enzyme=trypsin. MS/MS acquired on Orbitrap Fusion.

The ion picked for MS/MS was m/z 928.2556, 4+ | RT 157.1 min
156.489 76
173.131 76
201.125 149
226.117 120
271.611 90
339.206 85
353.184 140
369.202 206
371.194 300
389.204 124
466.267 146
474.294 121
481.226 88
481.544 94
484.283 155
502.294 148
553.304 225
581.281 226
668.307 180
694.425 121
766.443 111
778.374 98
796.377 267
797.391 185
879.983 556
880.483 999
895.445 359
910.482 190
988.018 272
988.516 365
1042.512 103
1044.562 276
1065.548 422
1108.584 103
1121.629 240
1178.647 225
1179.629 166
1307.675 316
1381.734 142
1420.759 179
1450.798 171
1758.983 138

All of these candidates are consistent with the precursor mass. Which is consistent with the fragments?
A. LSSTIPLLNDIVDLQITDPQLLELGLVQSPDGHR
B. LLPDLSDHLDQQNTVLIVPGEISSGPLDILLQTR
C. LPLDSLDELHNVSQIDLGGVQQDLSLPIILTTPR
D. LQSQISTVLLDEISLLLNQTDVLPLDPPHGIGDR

A

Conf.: 0.99
Explained peaks:
173.131 a2+
201.125 b2+
226.117 int. PQ
339.206 int. PQL
369.202 y3+
371.194 b4-H2O+
389.204 b4+
474.294 a5+
484.283 b5-H2O+
502.294 b5+
553.304 int. PLLND
581.281 y5+
668.307 y6+
694.425 b7-H2O+
778.374 y7-H2O+
796.377 y7+
879.983 y16++
880.483 y16++ iso1
895.445 y8+
988.018 y18++
988.516 y18++ iso1
1044.562 y19++
1065.548 y10+
1108.584 y20++
1178.647 y11+
1307.675 y12+
1420.759 y13+
1758.983 y16+